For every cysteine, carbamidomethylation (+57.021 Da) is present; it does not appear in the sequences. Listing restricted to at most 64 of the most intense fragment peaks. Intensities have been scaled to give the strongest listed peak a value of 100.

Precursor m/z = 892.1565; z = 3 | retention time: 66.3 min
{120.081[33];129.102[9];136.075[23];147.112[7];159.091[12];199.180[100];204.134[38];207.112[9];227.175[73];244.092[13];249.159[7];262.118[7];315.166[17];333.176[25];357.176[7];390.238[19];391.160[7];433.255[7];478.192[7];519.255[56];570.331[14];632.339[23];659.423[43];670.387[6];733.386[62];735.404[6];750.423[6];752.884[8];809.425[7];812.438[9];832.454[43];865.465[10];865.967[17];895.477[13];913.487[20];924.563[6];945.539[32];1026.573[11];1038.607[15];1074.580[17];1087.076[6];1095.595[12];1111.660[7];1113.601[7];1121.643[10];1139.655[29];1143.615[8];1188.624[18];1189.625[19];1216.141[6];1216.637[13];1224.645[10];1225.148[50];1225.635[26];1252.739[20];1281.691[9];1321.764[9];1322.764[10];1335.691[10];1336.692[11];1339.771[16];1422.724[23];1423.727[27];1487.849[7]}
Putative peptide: ILYIRPPANTLSFNELVTLWEGK, 0.99
Modifications: none
Formula: C126H196N30O34
Calculated monoisotopic mass: 2673.4530 Da
Precursor error: -2.0 ppm
Intensity explained: 84%
Bonds covered: 18 of 22
Measured neutral mass: 2673.448 Da
Residues the ladder does not order: I4-R5, P6-A8
Fragment matches:
{120.081[33] <imm. F>;129.102[9] <y1-18>;136.075[23] <imm. Y>;147.112[7] <y1>;159.091[12] <imm. W>;199.180[100] <a2>;204.134[38] <y2>;207.112[9] <none>;227.175[73] <b2>;244.092[13] <internal-NE>;249.159[7] <none>;262.118[7] <internal-FN>;315.166[17] <y3-18>;333.176[25] <y3>;357.176[7] <internal-NEL>;390.238[19] <b3>;391.160[7] <internal-FNE>;433.255[7] <internal-YIR>;478.192[7] <internal-SFNE>;519.255[56] <y4>;570.331[14] <b10^2>;632.339[23] <y5>;659.423[43] <b5>;670.387[6] <b12^2>;733.386[62] <y6>;735.404[6] <b13-17^2>;750.423[6] <none>;752.884[8] <none>;809.425[7] <none>;812.438[9] <none>;832.454[43] <y7>;865.465[10] <b15^2>;865.967[17] <b15^2+i>;895.477[13] <none>;913.487[20] <b16-17^2>;924.563[6] <b8>;945.539[32] <y8>;1026.573[11] <none>;1038.607[15] <b9>;1074.580[17] <y9>;1087.076[6] <none>;1095.595[12] <none>;1111.660[7] <a10>;1113.601[7] <none>;1121.643[10] <b10-18>;1139.655[29] <b10>;1143.615[8] <none>;1188.624[18] <y10>;1189.625[19] <y10+i>;1216.141[6] <y21-17^2>;1216.637[13] <y21-17^2+i>;1224.645[10] <y21^2>;1225.148[50] <none>;1225.635[26] <none>;1252.739[20] <b11>;1281.691[9] <none>;1321.764[9] <b12-18>;1322.764[10] <b12-18+i>;1335.691[10] <y11>;1336.692[11] <y11+i>;1339.771[16] <b12>;1422.724[23] <y12>;1423.727[27] <y12+i>;1487.849[7] <none>}

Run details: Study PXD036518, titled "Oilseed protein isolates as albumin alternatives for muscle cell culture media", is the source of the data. Sample details: organism: Glycine max; material: soybean protein isolate; extract: alkaline extraction, acid precipitation, soluble at pH 7.2, ultrafiltration 3 kDa. Digest: trypsin. The instrument was Orbitrap Exploris 480, and the fragmentation method was HCD.